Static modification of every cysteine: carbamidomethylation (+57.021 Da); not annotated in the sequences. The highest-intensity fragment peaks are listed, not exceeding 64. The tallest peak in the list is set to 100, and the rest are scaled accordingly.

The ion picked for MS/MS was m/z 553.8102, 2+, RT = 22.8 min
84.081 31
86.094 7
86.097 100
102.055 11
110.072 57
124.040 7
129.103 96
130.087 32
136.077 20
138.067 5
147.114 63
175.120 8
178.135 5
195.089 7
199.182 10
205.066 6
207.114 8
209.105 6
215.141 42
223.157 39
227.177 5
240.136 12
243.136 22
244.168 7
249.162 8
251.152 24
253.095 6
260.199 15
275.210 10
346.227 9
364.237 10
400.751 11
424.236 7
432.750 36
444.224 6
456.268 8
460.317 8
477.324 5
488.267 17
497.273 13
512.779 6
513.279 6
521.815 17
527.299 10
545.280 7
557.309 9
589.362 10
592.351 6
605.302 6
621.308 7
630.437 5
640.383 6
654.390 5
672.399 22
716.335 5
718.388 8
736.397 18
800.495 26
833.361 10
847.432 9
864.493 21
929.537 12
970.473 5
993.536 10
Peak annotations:
- 147.114: y1+ +K
- 260.199: y2+ +I
- 460.317: y4+ +SL
- 589.362: y5+ +E
- 736.397: y6+ +M[+15.9949]
- 864.493: y7+ +K
- 432.750: y7++
- 993.536: y8+ +E
- 497.273: y8++
- 243.136: b2+ +IE
- 847.432: b7+
- 129.103: y1-H2O+
- 130.087: y1-NH3+
- 672.399: y6-CH4SO+
- 718.388: y6-H2O+
- 800.495: y7-CH4SO+
- 400.751: y7-CH4SO++
- 424.236: y7-NH3++
- 929.537: y8-CH4SO+
- 488.267: y8-H2O++
- 716.335: b6-H2O+
- 215.141: a2+
- 521.815: prec-CH4SO++
- 199.182: internal-LI-CO
- 227.177: internal-LI
- 84.081: immonium K-NH3
- 86.097: immonium L/I
- 102.055: immonium E
Candidates:
  IEKM[+15.9949]ESLIK (99%)
Chemical formula: C48H87N11O16S | Theoretical neutral mass: 1105.6053 Da | Precursor mass error: +0.5 ppm | Matched intensity: 65% | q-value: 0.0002 | Order not fixed by the main ion series: S6-L7
Probably co-isolated: HIIIDGNEQLHDKK, charge 3, m/z 553.96; its peaks: b2+ 251.152, y2+ 275.210, b3+ 364.237, b4+ 477.324, y4+ 527.299, b5+ 592.351, y5+ 640.383

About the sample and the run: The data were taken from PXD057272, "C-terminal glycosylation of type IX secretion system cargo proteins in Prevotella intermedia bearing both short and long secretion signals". The sample material stems from Prevotella intermedia ATCC 25611 = DSM 20706. Experimental condition: strain: ATCC 25611; medium: brain-heart infusion and tryptic soy broth with hemin, vitamin K and cysteine; time: 24 h growth. Proteolysis was carried out with trypsin. Instrument | Orbitrap Fusion Lumos.